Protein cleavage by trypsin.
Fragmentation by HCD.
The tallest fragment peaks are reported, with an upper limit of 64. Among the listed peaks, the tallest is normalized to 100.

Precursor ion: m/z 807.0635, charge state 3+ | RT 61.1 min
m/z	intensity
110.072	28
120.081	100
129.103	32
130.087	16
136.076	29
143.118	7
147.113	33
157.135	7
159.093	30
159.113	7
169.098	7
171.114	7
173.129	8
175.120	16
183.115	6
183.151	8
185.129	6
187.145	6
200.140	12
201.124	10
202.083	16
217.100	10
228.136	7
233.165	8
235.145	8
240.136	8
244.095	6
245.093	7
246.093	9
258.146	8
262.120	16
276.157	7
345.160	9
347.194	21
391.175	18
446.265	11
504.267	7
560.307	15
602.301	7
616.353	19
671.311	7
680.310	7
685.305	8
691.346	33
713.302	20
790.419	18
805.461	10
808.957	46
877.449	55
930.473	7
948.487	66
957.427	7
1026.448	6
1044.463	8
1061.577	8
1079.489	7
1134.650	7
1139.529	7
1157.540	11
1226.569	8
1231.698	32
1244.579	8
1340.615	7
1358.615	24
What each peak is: 147.113 is y_1; 276.157 is y_2; 347.194 is y_3; 446.265 is y_4; 560.307 is y_5; 691.346 is y_6; 790.419 is y_7; 877.449 is y_8; 948.487 is y_9; 1061.577 is y_10; 262.120 is b_2; 713.302 is b_6; 957.427 is b_8; 1044.463 is b_9; 1157.540 is b_10; 1244.579 is b_11; 1358.615 is b_12; 129.103 is y_1-H2O; 130.087 is y_1-NH3; 258.146 is y_2-H2O; 930.473 is y_9-H2O; 245.093 is b_2-NH3; 1026.448 is b_9-H2O; 1139.529 is b_10-H2O; 1226.569 is b_11-H2O; 1340.615 is b_12-H2O; 685.305 is a_6; 143.118 is VA-CO internal; 157.135 is IA-CO internal; 171.114 is VA internal; 173.129 is SL-CO internal; 183.115 is SL-H2O internal; 185.129 is IA internal; 200.140 is NI-CO internal; 201.124 is SL internal; 202.083 is SN internal; 228.136 is NI internal; 244.095 is NE internal; 246.093 is MN internal; 345.160 is VMN internal; 110.072 is imm H; 120.081 is imm F
Candidate peptides:
1. FNEGQHPFSLSNIASVMNVAEK, 99%
Molecular formula: C106H163N29O34S
Calculated mass: 2418.1638 Da
Mass error: +2.0 ppm
Matched intensity: 70%
Residues the ladder does not order: F1-N2, E3-H6, P7-F8